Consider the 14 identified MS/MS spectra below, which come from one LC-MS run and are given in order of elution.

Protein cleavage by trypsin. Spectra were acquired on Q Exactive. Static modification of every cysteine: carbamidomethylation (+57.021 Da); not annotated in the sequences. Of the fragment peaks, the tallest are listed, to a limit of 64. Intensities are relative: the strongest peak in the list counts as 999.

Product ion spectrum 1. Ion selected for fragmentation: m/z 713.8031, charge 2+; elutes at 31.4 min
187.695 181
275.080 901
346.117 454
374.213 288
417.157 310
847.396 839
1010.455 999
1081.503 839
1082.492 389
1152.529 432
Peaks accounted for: b2 at 275.080, b3 at 346.117, y3 at 374.213, b4 at 417.157, y8 at 847.396, y9 at 1010.455, y10 at 1081.503, y11 at 1152.529
Sequence: NCAAYATADDAQR, fairly confident
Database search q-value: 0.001

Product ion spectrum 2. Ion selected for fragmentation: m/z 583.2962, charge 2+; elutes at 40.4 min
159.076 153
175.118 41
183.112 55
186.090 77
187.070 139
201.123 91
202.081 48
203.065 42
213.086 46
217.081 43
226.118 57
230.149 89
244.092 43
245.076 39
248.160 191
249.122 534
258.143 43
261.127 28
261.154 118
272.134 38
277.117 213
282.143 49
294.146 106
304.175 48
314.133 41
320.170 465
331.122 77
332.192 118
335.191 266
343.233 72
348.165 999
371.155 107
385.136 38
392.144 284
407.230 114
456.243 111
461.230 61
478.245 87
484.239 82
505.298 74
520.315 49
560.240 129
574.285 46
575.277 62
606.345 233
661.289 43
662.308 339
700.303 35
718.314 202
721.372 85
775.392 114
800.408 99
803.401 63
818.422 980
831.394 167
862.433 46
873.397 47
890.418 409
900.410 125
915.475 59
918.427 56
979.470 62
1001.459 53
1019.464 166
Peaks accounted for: int TG at 159.076, a2 at 183.112, int IS at 201.123, int PD at 213.086, int DT at 217.081, y2-H2O at 230.149, y2 at 248.160, int GIS at 258.143, int PDT at 314.133, a3 at 320.170, y3 at 335.191, b3 at 348.165, int PDTG at 371.155, y9^2+ at 478.245, int PDTGI at 484.239, y5 at 505.298, b5 at 560.240, precursor-H2O^2+ at 574.285, y6 at 606.345, b6 at 661.289, b7-H2O at 700.303, b7 at 718.314, y7 at 721.372, y8-H2O at 800.408, a8 at 803.401, y8 at 818.422, b8 at 831.394, b9-H2O at 900.410, b9 at 918.427, b10-H2O at 1001.459, b10 at 1019.464
Sequence: [-17.0265]-QVHPDTGISTK, confident
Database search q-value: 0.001

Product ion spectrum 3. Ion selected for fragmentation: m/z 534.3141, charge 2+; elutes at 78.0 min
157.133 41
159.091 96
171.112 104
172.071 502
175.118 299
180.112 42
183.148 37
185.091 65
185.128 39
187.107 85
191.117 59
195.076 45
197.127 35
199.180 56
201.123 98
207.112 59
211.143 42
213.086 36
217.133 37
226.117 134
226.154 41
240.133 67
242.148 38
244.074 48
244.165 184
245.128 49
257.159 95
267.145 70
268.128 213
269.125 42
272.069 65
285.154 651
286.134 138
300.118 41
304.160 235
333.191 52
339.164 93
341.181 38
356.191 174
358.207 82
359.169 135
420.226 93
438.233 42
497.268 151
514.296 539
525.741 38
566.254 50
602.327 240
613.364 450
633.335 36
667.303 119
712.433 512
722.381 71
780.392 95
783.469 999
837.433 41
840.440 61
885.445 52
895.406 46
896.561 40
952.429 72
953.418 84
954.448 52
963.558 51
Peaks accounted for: int LA-CO at 157.133, int GL at 171.112, b2 at 172.071, y1 at 175.118, int PI-CO at 183.148, int LA at 185.128, int VP at 197.127, int PI at 211.143, int GLA at 242.148, a3 at 257.159, b3-H2O at 267.145, b3-NH3 at 268.128, b3 at 285.154, y2 at 304.160, b4-NH3 at 339.164, b4 at 356.191, b5-NH3 at 438.233, y4-NH3 at 497.268, y4 at 514.296, y5 at 613.364, y6 at 712.433, y7 at 783.469
Sequence: NGLAVVPIER, confident
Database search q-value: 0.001

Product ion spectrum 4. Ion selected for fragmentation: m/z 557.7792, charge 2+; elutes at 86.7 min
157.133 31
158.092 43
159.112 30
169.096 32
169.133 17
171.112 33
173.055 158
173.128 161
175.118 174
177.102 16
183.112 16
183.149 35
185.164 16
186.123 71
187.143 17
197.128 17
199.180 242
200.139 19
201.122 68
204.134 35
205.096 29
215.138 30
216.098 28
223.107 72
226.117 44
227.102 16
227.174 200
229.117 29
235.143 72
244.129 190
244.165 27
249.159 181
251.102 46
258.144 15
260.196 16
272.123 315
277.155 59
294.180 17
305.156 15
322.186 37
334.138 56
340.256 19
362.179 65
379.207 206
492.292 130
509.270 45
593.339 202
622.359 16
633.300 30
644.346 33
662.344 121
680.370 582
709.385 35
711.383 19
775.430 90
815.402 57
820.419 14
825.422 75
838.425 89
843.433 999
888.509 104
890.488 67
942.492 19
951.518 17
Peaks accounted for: y1-NH3 at 158.092, int IG at 171.112, b2 at 173.055, y1 at 175.118, int GF-CO at 177.102, int TI-CO at 187.143, int TI-H2O at 197.128, int GF at 205.096, int TI at 215.138, int YS-CO at 223.107, a3 at 244.129, int YS at 251.102, b3 at 272.123, y2-NH3 at 305.156, y2 at 322.186, y3-NH3 at 362.179, y3 at 379.207, y4 at 492.292, y5 at 593.339, y6 at 680.370, y7-H2O at 825.422, y7 at 843.433, y8 at 942.492
Sequence: DGVYSTIGFR, confident
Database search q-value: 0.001

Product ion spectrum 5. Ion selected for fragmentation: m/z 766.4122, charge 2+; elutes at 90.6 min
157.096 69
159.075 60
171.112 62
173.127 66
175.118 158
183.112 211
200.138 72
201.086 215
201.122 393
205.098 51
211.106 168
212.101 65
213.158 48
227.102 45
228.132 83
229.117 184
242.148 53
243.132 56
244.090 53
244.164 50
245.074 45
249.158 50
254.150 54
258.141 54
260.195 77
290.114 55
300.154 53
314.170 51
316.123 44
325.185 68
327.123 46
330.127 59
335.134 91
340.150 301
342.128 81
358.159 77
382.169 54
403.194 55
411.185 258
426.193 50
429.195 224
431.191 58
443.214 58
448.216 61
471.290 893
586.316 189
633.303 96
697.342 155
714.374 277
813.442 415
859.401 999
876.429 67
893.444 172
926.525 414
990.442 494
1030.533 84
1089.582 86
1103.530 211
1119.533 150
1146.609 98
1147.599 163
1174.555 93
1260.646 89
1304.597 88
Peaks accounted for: b2 at 159.075, a3 at 244.164, b3-H2O at 254.150, y2 at 260.195, int PNL at 325.185, int NGY at 335.134, b5-NH3 at 426.193, int LNGY at 448.216, y4 at 471.290, y5 at 586.316, y6-NH3 at 697.342, y6 at 714.374, y7 at 813.442, y8 at 926.525, y9 at 1089.582, y10 at 1146.609, y11 at 1260.646
Sequence: ASLNGYLVQDPNLK, confident
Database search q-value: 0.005

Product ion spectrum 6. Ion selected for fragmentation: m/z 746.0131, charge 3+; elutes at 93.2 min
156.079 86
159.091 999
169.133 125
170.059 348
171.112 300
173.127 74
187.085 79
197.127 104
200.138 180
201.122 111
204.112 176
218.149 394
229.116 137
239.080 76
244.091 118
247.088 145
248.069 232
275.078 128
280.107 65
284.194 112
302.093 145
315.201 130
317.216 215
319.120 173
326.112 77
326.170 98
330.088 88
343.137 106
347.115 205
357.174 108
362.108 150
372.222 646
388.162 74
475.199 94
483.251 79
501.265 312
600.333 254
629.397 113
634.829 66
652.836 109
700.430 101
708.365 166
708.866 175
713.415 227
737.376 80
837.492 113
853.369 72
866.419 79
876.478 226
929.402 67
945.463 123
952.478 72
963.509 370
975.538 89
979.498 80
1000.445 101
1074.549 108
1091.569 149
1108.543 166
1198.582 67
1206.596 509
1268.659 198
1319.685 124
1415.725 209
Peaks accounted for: imm(W) at 159.091, y2-H2O at 200.138, y2-NH3 at 201.122, y2 at 218.149, y7^2+ at 315.201, y3 at 317.216, a2 at 319.120, b2 at 347.115, int SCN at 362.108, int CNI at 388.162, y7 at 629.397, y13^2+ at 634.829, y8 at 700.430, y14^2+ at 708.365, y14^2+ iso1 at 708.866, y9 at 837.492, y18^2+ at 945.463, y13 at 1268.659, y14 at 1415.725
Sequence: WCSCNIFSTQDHAAAAVVAK, fairly confident
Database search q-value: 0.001

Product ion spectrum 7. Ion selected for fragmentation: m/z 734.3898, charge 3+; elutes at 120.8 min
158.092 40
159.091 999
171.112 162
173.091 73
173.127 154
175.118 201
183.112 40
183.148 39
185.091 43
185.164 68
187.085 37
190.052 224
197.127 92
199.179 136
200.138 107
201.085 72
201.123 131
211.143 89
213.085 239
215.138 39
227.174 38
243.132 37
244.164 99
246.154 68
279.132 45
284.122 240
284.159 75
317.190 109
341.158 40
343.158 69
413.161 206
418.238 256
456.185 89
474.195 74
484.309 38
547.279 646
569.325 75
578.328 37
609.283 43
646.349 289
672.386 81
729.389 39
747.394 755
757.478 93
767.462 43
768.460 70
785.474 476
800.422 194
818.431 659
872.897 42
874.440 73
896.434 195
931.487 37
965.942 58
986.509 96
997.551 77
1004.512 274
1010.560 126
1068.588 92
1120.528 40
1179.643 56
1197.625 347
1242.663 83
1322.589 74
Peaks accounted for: y1-NH3 at 158.092, imm(W) at 159.091, int AT at 173.091, int SI-CO at 173.127, y1 at 175.118, int SI-H2O at 183.112, int IP-CO at 183.148, int PD-CO at 185.091, int LT-H2O at 197.127, int AE at 201.085, int SI at 201.123, int IP at 211.143, int PD at 213.085, int LT at 215.138, int LE at 243.132, y2 at 246.154, int PDA at 284.122, y3 at 317.190, int PDAE at 413.161, y4 at 418.238, b4 at 484.309, y5 at 547.279, y6 at 646.349, b6 at 672.386, y7-H2O at 729.389, y7 at 747.394, a7 at 757.478, b7-H2O at 767.462, b7 at 785.474, y8-H2O at 800.422, y8 at 818.431, y9-H2O at 986.509, b9 at 997.551, y9 at 1004.512, b10 at 1068.588, b11 at 1197.625
Sequence: KLELTSIPDAEWATVETAAR, confident
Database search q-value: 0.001

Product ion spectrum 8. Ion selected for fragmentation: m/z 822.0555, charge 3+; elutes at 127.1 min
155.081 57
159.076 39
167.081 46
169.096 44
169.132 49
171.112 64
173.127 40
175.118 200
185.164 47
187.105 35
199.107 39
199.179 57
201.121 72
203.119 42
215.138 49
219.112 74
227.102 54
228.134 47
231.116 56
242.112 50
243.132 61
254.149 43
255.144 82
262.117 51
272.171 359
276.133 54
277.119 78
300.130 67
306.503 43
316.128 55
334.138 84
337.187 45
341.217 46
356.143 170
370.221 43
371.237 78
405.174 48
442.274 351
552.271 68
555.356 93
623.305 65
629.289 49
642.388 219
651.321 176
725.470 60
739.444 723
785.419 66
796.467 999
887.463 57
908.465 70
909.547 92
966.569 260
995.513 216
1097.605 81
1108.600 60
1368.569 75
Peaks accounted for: int GP at 155.081, int AV at 171.112, int SI-CO at 173.127, y1 at 175.118, int PE-CO at 199.107, int SI at 201.121, int FA at 219.112, int PE at 227.102, int VAG at 228.134, int GPS at 242.112, y2-NH3 at 255.144, y2 at 272.171, int GFA at 276.133, int PEE at 356.143, y7^2+ at 370.221, y3 at 371.237, y4 at 442.274, y5 at 555.356, y6 at 642.388, y7 at 739.444, y8 at 796.467, y9 at 909.547, y10 at 966.569, y11 at 1097.605
Sequence: FDGFAVAGCSPEEMGIGPSIAVPR, fairly confident
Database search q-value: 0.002

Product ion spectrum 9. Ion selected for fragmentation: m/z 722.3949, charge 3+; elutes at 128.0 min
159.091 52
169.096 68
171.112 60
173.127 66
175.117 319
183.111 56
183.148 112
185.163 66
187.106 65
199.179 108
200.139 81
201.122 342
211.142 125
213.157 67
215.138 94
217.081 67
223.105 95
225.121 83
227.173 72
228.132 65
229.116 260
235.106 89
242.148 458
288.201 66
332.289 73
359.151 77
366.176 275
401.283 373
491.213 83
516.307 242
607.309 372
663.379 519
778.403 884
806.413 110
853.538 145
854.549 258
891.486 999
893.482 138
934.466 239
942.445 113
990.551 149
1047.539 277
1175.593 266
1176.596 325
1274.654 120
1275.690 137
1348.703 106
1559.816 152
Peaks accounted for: y1 at 175.117, int PI-CO at 183.148, int VI-CO at 185.163, int LI-CO at 199.179, int QV-CO at 200.139, int VE-CO at 201.122, int PI at 211.142, int VI at 213.157, int IT at 215.138, b2-NH3 at 225.121, int LI at 227.173, int QV at 228.132, int VE at 229.116, b2 at 242.148, y2 at 288.201, int TEQ at 359.151, int VEH at 366.176, y3 at 401.283, int IDFD at 491.213, y4 at 516.307, b5 at 607.309, y5 at 663.379, y6 at 778.403, y7 at 891.486, y8 at 990.551, b9 at 1047.539, b10 at 1175.593, b10 iso1 at 1176.596, b11 at 1274.654, y11 at 1348.703
Sequence: IQVEHPITEQVIDFDLIR, confident
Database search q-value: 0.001

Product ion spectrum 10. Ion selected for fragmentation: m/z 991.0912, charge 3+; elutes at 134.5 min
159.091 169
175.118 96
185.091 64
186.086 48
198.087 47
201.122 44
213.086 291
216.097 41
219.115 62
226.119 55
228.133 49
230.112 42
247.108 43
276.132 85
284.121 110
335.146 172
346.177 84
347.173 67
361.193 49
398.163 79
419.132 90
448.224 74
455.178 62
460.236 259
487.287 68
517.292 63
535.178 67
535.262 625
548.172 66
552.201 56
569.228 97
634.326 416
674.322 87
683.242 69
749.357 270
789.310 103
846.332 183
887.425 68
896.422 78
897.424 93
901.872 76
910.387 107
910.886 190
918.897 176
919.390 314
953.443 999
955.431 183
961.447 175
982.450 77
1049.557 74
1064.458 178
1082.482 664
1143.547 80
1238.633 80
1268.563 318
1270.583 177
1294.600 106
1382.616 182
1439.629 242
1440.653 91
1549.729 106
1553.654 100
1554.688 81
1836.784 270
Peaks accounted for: imm(W) at 159.091, y1 at 175.118, int PD-CO at 185.091, int AN at 186.086, int SL at 201.122, int PD at 213.086, int AGF at 276.132, int APD at 284.121, y2 at 335.146, int PDAN at 398.163, b4 at 419.132, y3 at 448.224, y4 at 535.262, b5 at 548.172, int PDANGN at 569.228, y5 at 634.326, y6 at 749.357, b8 at 789.310, b9 at 846.332, y7 at 896.422, y16-NH3^2+ at 910.387, y16-NH3^2+ iso1 at 910.886, y16^2+ at 918.897, y8 at 953.443, y9 at 1082.482, y10 at 1268.563, y11 at 1382.616, y12 at 1439.629, y13 at 1553.654, y16 at 1836.784
Sequence: CGSNEGLAGFAAPDANGNWEGFDVSLCR, confident
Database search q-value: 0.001

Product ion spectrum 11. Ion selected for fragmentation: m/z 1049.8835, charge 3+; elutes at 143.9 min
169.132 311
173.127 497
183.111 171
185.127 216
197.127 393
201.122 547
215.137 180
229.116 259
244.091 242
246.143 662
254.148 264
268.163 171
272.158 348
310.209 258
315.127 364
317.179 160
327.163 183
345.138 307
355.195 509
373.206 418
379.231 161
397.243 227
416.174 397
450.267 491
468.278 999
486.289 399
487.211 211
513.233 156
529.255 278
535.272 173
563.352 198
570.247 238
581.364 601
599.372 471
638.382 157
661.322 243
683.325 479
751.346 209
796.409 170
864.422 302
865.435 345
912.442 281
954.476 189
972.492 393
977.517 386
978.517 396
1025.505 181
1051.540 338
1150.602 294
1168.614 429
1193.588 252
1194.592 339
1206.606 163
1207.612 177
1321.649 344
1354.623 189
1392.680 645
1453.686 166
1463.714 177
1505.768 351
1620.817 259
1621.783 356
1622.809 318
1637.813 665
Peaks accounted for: int PV-CO at 169.132, a2 at 173.127, b2-H2O at 183.111, int AL at 185.127, int PV at 197.127, b2 at 201.122, int TL at 215.137, y2-NH3 at 229.116, int DQ at 244.091, y2 at 246.143, b3-H2O at 254.148, b3 at 272.158, int PVI at 310.209, int DQA at 315.127, y3 at 317.179, int SAAP at 327.163, int TDQ at 345.138, b4-H2O at 355.195, b4 at 373.206, int PVIS at 397.243, int TDQA at 416.174, b5-H2O at 468.278, b5 at 486.289, b6-H2O at 581.364, b6 at 599.372, b7-H2O at 638.382, b11-H2O at 954.476, b11 at 972.492, b12-H2O at 1051.540, b13-H2O at 1150.602, b13 at 1168.614, y15 at 1637.813
Sequence: TVATLLGGGSDPVISAAPTGAWTHLITDQALN, fairly confident
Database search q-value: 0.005

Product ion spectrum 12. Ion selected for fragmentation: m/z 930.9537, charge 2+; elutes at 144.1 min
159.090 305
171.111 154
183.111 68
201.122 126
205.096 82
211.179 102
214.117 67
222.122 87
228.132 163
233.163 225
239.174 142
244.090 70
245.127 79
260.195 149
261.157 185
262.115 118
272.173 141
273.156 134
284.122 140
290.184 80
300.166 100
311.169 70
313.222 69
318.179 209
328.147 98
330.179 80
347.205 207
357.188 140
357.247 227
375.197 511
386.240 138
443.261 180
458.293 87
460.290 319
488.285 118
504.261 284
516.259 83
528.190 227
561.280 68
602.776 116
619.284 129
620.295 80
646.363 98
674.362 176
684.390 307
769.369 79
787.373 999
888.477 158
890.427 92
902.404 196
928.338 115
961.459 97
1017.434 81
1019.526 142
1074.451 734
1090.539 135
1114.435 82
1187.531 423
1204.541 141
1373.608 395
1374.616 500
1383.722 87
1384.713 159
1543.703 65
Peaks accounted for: imm(W) at 159.090, b2 at 171.111, int FG at 205.096, int LF-CO at 233.163, y2 at 260.195, int LF at 261.157, int DPA at 284.122, a3 at 290.184, b3-H2O at 300.166, b3 at 318.179, a4 at 347.205, b4-H2O at 357.188, b4 at 375.197, a5 at 460.290, b5 at 488.285, y4 at 504.261, int PADED at 528.190, y5 at 619.284, a6 at 646.363, b6 at 674.362, y7-H2O at 769.369, y7 at 787.373, y8 at 902.404, y9 at 1017.434, y10 at 1074.451, y11 at 1187.531, y12 at 1373.608, y12 iso1 at 1374.616, y14 at 1543.703
Sequence: GLFGIWLGDDPADEDLK, confident
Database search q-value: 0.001

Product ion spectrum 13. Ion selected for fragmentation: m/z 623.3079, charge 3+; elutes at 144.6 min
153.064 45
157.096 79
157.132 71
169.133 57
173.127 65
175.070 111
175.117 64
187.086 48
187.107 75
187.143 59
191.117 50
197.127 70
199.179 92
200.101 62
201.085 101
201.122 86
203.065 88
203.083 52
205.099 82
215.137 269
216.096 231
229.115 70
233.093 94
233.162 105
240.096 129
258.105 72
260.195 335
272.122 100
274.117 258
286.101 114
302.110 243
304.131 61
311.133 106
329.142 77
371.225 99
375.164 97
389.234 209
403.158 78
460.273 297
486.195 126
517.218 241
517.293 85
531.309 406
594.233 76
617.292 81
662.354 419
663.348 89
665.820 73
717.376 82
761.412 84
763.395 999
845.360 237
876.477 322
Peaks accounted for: a2 at 175.070, int IT-CO at 187.143, int IT-H2O at 197.127, int QA at 200.101, int AE at 201.085, int VE-CO at 201.122, b2 at 203.065, int MA at 203.083, int TM-CO at 205.099, int IT at 215.137, int TN at 216.096, int VE at 229.115, int TM at 233.093, int EQ-H2O at 240.096, int EQ at 258.105, y2 at 260.195, int AAE at 272.122, int MAA at 274.117, b3-H2O at 286.101, int TMA at 304.131, int EQA-H2O at 311.133, int EQA at 329.142, y3-H2O at 371.225, int TMAA at 375.164, y3 at 389.234, int MAAE at 403.158, y4 at 460.273, b5 at 517.218, y5 at 531.309, precursor-H2O^3+ at 617.292, y6 at 662.354, y7 at 763.395, b8 at 845.360, y8 at 876.477
Sequence: DSTNVEQAFITMAAEIK, confident
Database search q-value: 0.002

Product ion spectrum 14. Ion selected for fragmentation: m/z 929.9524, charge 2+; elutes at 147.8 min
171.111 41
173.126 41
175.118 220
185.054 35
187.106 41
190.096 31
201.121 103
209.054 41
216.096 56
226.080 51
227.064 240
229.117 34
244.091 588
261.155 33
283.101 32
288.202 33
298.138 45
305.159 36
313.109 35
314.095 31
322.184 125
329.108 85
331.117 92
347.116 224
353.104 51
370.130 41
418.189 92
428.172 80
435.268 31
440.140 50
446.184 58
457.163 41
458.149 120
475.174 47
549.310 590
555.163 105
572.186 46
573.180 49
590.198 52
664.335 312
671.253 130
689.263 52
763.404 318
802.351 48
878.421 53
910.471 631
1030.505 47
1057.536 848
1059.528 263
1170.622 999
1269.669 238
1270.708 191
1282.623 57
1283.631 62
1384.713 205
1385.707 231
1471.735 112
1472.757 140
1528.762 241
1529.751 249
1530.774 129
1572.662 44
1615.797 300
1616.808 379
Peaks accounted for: y1 at 175.118, a2 at 216.096, b2-H2O at 226.080, b2-NH3 at 227.064, b2 at 244.091, int LF at 261.155, y2-NH3 at 305.159, b3-H2O at 313.109, b3-NH3 at 314.095, y2 at 322.184, int SGSD at 347.116, b4-H2O at 370.130, y3 at 435.268, b5-H2O at 457.163, b5-NH3 at 458.149, b5 at 475.174, y4 at 549.310, b6-H2O at 572.186, b6-NH3 at 573.180, b6 at 590.198, y5 at 664.335, b7-H2O at 671.253, b7 at 689.263, y6 at 763.404, b8 at 802.351, y7 at 910.471, y8 at 1057.536, y9 at 1170.622, y11 at 1384.713, y11 iso1 at 1385.707, y12 at 1471.735, y13 at 1528.762, y14 at 1615.797, y14 iso1 at 1616.808
Sequence: DQSGSDVLFFVDNIFR, confident
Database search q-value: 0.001